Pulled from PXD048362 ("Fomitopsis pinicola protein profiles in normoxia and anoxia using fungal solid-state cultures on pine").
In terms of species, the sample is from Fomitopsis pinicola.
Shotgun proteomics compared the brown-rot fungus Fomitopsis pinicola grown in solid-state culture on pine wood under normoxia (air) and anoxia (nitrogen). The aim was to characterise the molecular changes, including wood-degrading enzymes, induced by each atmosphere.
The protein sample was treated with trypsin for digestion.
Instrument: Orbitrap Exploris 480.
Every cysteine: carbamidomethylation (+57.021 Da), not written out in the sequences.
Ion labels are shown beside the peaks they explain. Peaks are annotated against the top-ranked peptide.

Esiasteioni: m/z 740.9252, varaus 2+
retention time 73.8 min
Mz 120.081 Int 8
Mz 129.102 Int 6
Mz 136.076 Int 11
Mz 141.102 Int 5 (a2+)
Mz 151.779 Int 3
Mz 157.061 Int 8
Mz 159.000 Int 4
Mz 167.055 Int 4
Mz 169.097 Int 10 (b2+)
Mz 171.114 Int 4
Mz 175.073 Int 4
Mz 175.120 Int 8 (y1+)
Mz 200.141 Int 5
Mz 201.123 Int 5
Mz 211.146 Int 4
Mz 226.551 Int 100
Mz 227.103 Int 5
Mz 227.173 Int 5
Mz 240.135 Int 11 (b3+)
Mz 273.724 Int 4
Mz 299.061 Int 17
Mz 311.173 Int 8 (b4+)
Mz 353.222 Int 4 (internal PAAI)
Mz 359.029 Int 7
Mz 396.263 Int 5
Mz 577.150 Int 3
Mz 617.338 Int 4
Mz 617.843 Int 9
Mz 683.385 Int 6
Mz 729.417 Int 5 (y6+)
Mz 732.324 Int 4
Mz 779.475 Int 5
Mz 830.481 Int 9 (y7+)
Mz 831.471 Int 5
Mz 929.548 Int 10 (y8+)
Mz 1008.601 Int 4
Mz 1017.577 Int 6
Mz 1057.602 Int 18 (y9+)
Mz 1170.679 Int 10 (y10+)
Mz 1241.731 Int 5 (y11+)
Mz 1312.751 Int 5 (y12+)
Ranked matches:
1. APAAIQVTAEQLLR - very strong
Molecular formula: C65H113N19O20 | Precursor mass error: -3.4 ppm | Explained intensity: 29% | Cleavages seen: 8 of 13 | Measured neutral mass: 1479.836 Da | Residues whose order the peaks leave open: A1-P2, A9-L13